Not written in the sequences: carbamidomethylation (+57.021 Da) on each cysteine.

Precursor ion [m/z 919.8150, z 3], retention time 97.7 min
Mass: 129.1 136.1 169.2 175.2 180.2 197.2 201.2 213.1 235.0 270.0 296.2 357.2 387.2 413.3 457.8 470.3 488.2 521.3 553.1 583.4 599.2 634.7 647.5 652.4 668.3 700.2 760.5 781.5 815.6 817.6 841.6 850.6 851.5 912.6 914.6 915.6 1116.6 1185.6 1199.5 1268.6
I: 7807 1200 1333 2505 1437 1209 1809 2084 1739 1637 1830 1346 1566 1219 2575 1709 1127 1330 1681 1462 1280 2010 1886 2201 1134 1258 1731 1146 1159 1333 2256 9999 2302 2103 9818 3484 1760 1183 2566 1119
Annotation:
175.2  y1 +R
387.2  y3 +LV
647.5  y5 +IM[Oxidation]
760.5  y6 +L
817.6  y7 +G
914.6  y8 +P
457.8  y8^2
1116.6  y10 +SD
357.2  b3 +DLK
652.4  b6 +PVV
781.5  b7 +E
912.6  b8 +M
201.2  a2
915.6  y8 iso1
Shortlist:
1. DLKPVVEMGPDALIM[Dioxidation]SDPGLIM[Oxidation]LVR | 75%
2. DLKPVVEM[Dioxidation]GPDALIMSDPGLIM[Oxidation]LVR | 10%
3. other | 15%
Localization is not certain.
Neutral mass: 2756.423 Da

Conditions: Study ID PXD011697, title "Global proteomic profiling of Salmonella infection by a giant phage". Taxonomy: Salmonella phage SPN3US. Recorded for this sample: material: cells; medium: M9CA medium with glucose. Peptides were generated by digestion with trypsin. Instrument: Orbitrap Fusion Lumos. The fragment scans are low resolution (about ±0.5 m/z).